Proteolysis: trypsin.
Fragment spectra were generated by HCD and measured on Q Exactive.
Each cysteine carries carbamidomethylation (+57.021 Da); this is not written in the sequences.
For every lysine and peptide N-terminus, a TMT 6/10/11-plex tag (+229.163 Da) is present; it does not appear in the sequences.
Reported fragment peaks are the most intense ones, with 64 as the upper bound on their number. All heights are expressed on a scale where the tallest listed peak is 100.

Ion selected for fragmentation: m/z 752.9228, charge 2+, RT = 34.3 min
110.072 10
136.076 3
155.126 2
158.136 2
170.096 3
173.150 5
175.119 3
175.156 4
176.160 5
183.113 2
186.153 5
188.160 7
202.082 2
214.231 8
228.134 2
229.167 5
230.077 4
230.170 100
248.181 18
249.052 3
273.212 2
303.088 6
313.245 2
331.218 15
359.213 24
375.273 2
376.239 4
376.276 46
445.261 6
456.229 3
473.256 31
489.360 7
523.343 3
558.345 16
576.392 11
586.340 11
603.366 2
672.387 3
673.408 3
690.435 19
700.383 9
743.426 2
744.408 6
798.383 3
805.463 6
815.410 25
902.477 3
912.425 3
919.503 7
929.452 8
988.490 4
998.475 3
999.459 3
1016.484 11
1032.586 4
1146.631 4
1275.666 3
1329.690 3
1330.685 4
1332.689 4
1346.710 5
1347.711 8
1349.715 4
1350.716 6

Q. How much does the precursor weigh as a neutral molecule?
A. The expression (m/z − 1.00728) × 2 evaluates to 1503.831 Da.

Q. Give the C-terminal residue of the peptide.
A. It is lysine (K).

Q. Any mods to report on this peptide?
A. None.

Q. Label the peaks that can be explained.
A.
internal-NS	202.082
internal-NL	228.134
internal-ND	230.077
tag ion	230.170
a(1)	331.218
b(1)	359.213
y(1)	376.276
a(2)	445.261
b(2)-NH3	456.229
b(2)	473.256
y(2)	489.360
a(3)	558.345
y(3)	576.392
b(3)	586.340
a(4)	672.387
y(4)-NH3	673.408
y(4)	690.435
b(4)	700.383
parent-NH3++	744.408
b(5)-NH3	798.383
y(5)	805.463
b(5)	815.410
y(6)-NH3	902.477
b(6)-NH3	912.425
y(6)	919.503
b(6)	929.452
a(7)	988.490
b(7)-H2O	998.475
b(7)-NH3	999.459
b(7)	1016.484
y(7)	1032.586
y(8)	1146.631

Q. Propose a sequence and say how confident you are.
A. ENLNDNSIK (firm)

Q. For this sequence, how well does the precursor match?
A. Theory gives m/z 752.9222; the error is then +0.8 ppm.

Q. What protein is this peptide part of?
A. Serine/threonine protein phosphatase UIS2, putative (PF3D7_1464600, Q8IKJ1), residues 680 to 688.

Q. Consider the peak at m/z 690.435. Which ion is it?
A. The signal at m/z 690.435 corresponds to y(4), namely the last 4 residues (NSIK), charge 1+.